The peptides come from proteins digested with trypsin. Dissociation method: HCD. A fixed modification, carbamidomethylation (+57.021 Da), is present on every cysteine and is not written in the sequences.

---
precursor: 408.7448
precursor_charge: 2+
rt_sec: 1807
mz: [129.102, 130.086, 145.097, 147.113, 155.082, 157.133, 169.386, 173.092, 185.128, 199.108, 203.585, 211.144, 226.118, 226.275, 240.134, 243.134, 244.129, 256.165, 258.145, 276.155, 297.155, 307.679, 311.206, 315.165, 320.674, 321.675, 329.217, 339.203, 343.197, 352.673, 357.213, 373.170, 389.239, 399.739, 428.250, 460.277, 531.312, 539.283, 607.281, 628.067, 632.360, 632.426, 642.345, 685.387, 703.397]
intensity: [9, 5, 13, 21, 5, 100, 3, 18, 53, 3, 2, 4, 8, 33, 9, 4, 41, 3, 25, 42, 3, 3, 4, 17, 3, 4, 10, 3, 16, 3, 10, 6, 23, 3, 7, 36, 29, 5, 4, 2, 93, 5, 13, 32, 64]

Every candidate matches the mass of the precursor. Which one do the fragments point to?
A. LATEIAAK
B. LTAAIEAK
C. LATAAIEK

The answer is LATAAIEK, option C. The counts of b and y ions that match are 5 for A, 5 for B and 10 for C.

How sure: very strong, 99%
Peaks accounted for: {"157.133": "a(2)", "632.360": "y(6)", "703.397": "y(7)", "185.128": "b(2)", "276.155": "y(2)", "244.129": "int(ATA)", "460.277": "y(4)", "685.387": "y(7)-18", "531.312": "y(5)", "258.145": "y(2)-18", "389.239": "y(3)", "147.113": "y(1)", "173.092": "int(AT)", "315.165": "int(ATAA)", "343.197": "y(7)-18(2+)", "145.097": "int(AT-28)", "329.217": "a(4)", "357.213": "b(4)", "129.102": "y(1)-18", "226.118": "int(ATA-18)", "428.250": "b(5)", "130.086": "y(1)-17", "155.082": "int(AT-18)", "243.134": "int(IE)", "339.203": "b(4)-18", "256.165": "int(AAI)", "399.739": "p-18(2+)", "307.679": "y(6)-18(2+)"}